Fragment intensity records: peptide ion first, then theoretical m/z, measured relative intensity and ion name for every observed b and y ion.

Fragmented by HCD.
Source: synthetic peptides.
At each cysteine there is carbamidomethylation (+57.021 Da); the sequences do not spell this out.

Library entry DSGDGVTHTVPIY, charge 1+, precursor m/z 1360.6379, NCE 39
203.066   32% (b2), 260.088   32% (b3), 295.165   13% (y2), 375.115   46% (b4), 392.218   29% (y3),
432.136   97% (b5), 531.205   60% (b6), 632.252   65% (b7), 769.311   100% (b8), 870.359   65% (b9)

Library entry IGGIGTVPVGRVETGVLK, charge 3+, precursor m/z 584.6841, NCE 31
147.113   7% (y1), 171.113   16% (b2), 228.134   29% (b3), 260.197   9% (y2), 341.218   4% (b4),
416.287   1% (y4), 517.334   4% (y5), 577.848   38% (y11²⁺), 627.382   10% (y12²⁺), 677.906   12% (y13²⁺),
706.417   100% (y14²⁺), 762.959   8% (y15²⁺), 791.470   23% (y16²⁺), 819.981   64% (y17²⁺), 958.568   1% (y9),
1154.689   12% (y11)

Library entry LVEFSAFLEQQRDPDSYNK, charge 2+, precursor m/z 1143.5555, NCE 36
147.113   19% (y1), 213.160   100% (b2), 261.156   55% (y2), 342.202   52% (b3), 424.219   13% (y3),
489.271   8% (b4), 511.251   37% (y4), 723.331   57% (y6), 994.459   17% (y8), 1122.517   11% (y9),
1250.576   22% (y10), 1379.619   22% (y11), 1492.703   20% (y12), 1563.780   33% (b13), 1639.771   17% (y13),
1710.808   12% (y14), 1775.860   9% (b15)

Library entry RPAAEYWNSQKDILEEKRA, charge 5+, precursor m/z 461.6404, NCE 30
187.629   2% (y3²⁺), 198.621   1% (b4²⁺), 246.156   5% (y2), 249.145   2% (y6³⁺), 252.150   5% (y4²⁺),
254.161   45% (b2), 263.143   5% (b5²⁺), 316.672   3% (y5²⁺), 325.198   100% (b3), 373.214   15% (y6²⁺),
374.251   20% (y3), 396.235   100% (b4), 429.756   15% (y7²⁺), 439.577   3% (y11³⁺), 477.591   21% (y12³⁺),
487.269   7% (y8²⁺), 503.294   25% (y4), 525.278   72% (b5), 539.618   31% (y13³⁺), 551.317   10% (y9²⁺),
593.972   22% (y14³⁺), 615.346   7% (y10²⁺), 632.336   51% (y5), 636.987   3% (y15³⁺), 658.862   30% (y11²⁺),
688.341   8% (b6), 715.884   55% (y12²⁺), 745.420   28% (y6), 808.923   18% (y13²⁺), 858.504   9% (y7),
973.531   13% (y8), 1101.626   4% (y9)

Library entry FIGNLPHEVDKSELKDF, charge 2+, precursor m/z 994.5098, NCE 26
409.208   25% (y3), 432.224   25% (b4), 522.292   12% (y4), 545.308   25% (b5), 722.359   25% (y12²⁺),
790.409   25% (b14²⁺), 854.457   100% (b15²⁺), 864.434   38% (y15²⁺), 866.462   25% (y7), 911.970   75% (b16²⁺),
1122.558   12% (b10), 1443.711   50% (y12)

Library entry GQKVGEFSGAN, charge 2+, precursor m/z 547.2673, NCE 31
133.061   100% (y1), 186.087   7% (b2), 204.098   15% (y2), 261.119   7% (y3), 314.182   5% (b3),
348.151   8% (y4), 413.251   13% (b4), 417.211   1% (b8²⁺), 445.722   1% (b9²⁺), 470.272   4% (b5),
495.220   5% (y5), 599.315   12% (b6), 681.284   2% (y7), 746.383   10% (b7), 780.352   2% (y8),
833.415   9% (b8), 890.437   23% (b9), 908.447   6% (y9), 961.474   35% (b10)

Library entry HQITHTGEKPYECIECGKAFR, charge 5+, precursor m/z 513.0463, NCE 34
175.119   27% (y1), 240.632   3% (b4²⁺), 261.163   3% (y4²⁺), 266.125   45% (b2), 289.674   10% (y5²⁺),
309.161   29% (b5²⁺), 322.187   23% (y2), 359.685   9% (b6²⁺), 369.689   33% (y6²⁺), 377.196   5% (b10³⁺),
379.209   20% (b3), 388.196   4% (b7²⁺), 393.224   100% (y3), 431.551   2% (b11³⁺), 434.211   18% (y7²⁺),
452.717   13% (b8²⁺), 474.565   6% (b12³⁺), 480.257   30% (b4), 490.753   16% (y8²⁺), 510.567   20% (y12³⁺),
516.765   15% (b9²⁺), 521.319   19% (y4), 527.909   18% (b13³⁺), 553.266   9% (y13³⁺), 565.291   4% (b10²⁺),
565.603   2% (b14³⁺), 570.768   45% (y9²⁺), 578.341   55% (y5), 608.618   2% (b15³⁺), 615.287   8% (y15³⁺),
617.315   10% (b5), 635.289   27% (y10²⁺), 646.823   2% (b11²⁺), 648.970   23% (y16³⁺), 694.656   4% (y17³⁺),
711.344   9% (b12²⁺), 716.821   20% (y11²⁺), 728.338   3% (y18³⁺), 738.372   58% (y6), 765.347   53% (y12²⁺),
791.359   11% (b13²⁺), 829.395   5% (y13²⁺), 847.901   3% (b14²⁺), 867.414   57% (y7), 904.427   6% (b8),
912.423   3% (b15²⁺), 922.427   4% (y15²⁺), 972.951   3% (y16²⁺), 980.498   16% (y8), 1140.529   8% (y9),
1269.571   4% (y10)

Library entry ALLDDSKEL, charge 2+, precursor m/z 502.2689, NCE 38
132.102   11% (y1), 185.128   100% (b2), 261.145   4% (y2), 298.213   3% (b3), 389.239   37% (y3),
413.239   1% (b4), 476.271   32% (y4), 591.298   19% (y5), 706.325   40% (y6), 819.409   19% (y7),
872.436   1% (b8), 932.494   1% (y8)

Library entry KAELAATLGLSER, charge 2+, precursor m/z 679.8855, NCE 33
175.119   19% (y1), 200.139   19% (b2), 304.162   3% (y2), 329.182   21% (b3), 391.194   7% (y3),
442.266   18% (b4), 504.278   5% (y4), 513.303   17% (b5), 561.299   36% (y5), 584.340   9% (b6),
674.383   22% (y6), 685.388   5% (b7), 775.431   47% (y7), 798.472   4% (b8), 846.468   80% (y8),
855.493   2% (b9), 917.505   100% (y9), 968.578   2% (b10), 1030.589   48% (y10), 1055.609   1% (b11),
1159.632   50% (y11), 1230.669   52% (y12)